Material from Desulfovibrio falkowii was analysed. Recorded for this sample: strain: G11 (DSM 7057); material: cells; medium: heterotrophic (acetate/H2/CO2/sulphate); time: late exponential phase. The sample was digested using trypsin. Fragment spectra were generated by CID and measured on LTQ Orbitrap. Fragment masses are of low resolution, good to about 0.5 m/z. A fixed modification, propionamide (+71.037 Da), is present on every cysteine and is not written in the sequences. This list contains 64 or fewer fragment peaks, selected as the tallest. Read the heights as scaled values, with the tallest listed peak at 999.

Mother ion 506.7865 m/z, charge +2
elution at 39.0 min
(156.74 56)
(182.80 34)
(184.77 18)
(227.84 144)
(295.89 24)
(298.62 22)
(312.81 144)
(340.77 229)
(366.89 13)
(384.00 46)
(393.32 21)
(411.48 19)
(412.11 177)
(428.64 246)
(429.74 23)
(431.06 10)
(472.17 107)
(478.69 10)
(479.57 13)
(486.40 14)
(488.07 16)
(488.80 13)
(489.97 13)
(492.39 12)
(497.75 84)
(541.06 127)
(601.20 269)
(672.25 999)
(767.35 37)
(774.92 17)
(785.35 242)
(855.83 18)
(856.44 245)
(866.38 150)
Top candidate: GVAIAEPEVK (prob. 99%)
Modifications: none
Formula: C45H77N11O15
Monoisotopic mass: 1011.5601 Da
Precursor mass error: -1.6 ppm
Bonds covered: 6 of 9
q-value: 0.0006
Organism: Desulfovibrio falkowii
Interpreted peaks:
472.17  y4
601.20  y5
672.25  y6
785.35  y7
393.32  y7^2
856.44  y8
428.64  y8^2
227.84  b3
412.11  b5
541.06  b6
866.38  b9
497.75  precursor-H2O^2